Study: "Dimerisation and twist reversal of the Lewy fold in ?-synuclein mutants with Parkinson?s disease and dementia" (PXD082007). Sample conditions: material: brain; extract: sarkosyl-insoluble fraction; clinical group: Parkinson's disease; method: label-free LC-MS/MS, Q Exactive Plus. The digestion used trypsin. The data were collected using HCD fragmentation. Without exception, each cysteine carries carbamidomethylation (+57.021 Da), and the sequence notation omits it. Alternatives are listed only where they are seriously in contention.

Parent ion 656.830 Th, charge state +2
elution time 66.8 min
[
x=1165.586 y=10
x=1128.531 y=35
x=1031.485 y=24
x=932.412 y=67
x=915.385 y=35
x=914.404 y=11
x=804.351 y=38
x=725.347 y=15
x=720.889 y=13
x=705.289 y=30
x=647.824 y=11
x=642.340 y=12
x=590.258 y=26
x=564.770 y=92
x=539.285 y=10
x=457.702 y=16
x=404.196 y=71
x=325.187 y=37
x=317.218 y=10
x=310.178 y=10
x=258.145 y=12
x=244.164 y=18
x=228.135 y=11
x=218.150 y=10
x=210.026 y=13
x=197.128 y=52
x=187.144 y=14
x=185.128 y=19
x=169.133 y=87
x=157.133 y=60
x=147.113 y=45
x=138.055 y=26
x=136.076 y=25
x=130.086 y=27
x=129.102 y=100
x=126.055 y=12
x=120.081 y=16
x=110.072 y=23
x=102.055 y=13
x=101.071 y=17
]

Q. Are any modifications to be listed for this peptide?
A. Negative.

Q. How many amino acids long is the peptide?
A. Number of residues: 12.

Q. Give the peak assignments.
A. y1 +K = 147.113, y3 +PC = 404.196, y5 +GE = 590.258, y6 +D = 705.289, y7 +V = 804.351, y8 +Q = 932.412, y9 +V = 1031.485, y10 +P = 1128.531, y10++ = 564.770, b2 +AI = 185.128, y1-H2O = 129.102, y1-NH3 = 130.086, y8-H2O = 914.404, y8-NH3 = 915.385, y8-H2O++ = 457.702, a2 = 157.133, precursor-H2O++ = 647.824, int. PV-CO = 169.133, int. PV = 197.128, int. VQ = 228.135, int. PVQ = 325.187, int. PVQVD = 539.285, imm(Q) = 101.071, imm(E) = 102.055

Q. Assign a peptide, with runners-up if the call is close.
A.
* AIPVQVDGEPCK	0.99

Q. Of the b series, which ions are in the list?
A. b2.

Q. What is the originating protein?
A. Diacylglycerol kinase zeta (DGKZ, Q13574), residues 594 to 605.

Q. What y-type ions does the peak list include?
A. y1, y3, y5, y6, y7, y8, y9 and y10.

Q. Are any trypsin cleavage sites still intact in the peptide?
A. No site was missed.